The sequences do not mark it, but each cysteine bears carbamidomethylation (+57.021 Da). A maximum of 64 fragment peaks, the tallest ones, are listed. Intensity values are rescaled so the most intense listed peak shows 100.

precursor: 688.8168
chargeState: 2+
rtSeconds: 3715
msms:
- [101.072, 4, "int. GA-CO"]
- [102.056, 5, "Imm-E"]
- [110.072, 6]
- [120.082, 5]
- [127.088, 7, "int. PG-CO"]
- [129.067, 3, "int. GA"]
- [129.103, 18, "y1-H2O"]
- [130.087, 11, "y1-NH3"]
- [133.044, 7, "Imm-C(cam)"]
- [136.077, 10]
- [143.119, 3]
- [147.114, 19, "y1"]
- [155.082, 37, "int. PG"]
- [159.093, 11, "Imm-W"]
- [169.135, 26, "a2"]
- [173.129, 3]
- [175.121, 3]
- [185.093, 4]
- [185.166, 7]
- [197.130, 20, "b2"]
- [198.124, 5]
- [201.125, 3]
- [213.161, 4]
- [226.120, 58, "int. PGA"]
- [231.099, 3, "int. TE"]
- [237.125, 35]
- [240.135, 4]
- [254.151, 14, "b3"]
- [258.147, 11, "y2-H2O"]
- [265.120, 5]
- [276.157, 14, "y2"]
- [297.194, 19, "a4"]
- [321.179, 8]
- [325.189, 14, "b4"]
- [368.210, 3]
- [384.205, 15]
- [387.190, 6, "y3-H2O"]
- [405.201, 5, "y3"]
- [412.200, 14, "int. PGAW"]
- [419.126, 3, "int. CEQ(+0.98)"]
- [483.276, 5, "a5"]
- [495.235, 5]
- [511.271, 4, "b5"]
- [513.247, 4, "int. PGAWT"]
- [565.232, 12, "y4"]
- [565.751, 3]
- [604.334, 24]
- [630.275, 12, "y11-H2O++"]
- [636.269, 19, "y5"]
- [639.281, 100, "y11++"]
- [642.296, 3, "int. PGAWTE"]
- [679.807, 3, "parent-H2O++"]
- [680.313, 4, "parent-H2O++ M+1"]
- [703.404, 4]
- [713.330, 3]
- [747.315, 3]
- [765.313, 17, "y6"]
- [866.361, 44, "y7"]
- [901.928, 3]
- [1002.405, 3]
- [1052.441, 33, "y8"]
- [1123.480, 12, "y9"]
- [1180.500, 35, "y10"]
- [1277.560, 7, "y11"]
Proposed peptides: {"VPGAWTEACEQ(+0.98)K": "secure"}
Calculated mass: 1375.6078 Da; Bonds covered: 11 of 11; Precursor neutral mass: 1375.619 Da

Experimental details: Species of origin: Homo sapiens. Sample details: method: Q Exactive, LC-MS/MS. The peptides result from digestion with trypsin. These are HCD spectra.